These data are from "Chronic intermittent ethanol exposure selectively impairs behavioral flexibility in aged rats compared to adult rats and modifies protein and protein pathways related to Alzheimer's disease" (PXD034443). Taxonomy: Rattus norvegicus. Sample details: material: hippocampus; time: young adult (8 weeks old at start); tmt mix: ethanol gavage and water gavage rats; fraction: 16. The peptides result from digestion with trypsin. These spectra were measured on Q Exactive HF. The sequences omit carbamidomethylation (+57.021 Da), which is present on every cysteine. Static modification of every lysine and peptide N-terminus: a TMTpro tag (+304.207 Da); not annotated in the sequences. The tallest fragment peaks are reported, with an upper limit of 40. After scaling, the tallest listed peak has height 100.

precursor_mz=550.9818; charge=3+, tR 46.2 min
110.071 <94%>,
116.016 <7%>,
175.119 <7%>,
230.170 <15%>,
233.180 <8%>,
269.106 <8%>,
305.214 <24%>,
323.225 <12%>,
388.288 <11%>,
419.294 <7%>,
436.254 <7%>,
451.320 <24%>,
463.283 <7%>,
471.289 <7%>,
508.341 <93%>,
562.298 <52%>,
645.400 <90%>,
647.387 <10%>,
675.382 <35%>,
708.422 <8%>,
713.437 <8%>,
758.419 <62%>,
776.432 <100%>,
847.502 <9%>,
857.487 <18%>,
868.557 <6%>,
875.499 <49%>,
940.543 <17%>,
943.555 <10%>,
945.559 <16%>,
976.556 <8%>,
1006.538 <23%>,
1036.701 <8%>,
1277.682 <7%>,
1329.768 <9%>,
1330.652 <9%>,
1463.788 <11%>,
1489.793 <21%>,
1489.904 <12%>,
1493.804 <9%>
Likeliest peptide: PCLTVMHGK (99%)
Modified residues: only the fixed ones; Theoretical neutral mass: 1649.9242 Da; Mass error: -0.4 ppm; Explained intensity: 75%; Bonds covered: 7 of 8; Taxon: Rattus norvegicus
Interpreted peaks: y1 451.32, y2 508.34, y3 645.40, y6 976.56, b2 562.30, b3 675.38, b4 776.43, b5 875.50, b6 1006.54, b4-H2O 758.42, b5-H2O 857.49, a3 647.39, a5 847.50, int MH 269.11, imm(H) 110.07, tag ion 305.21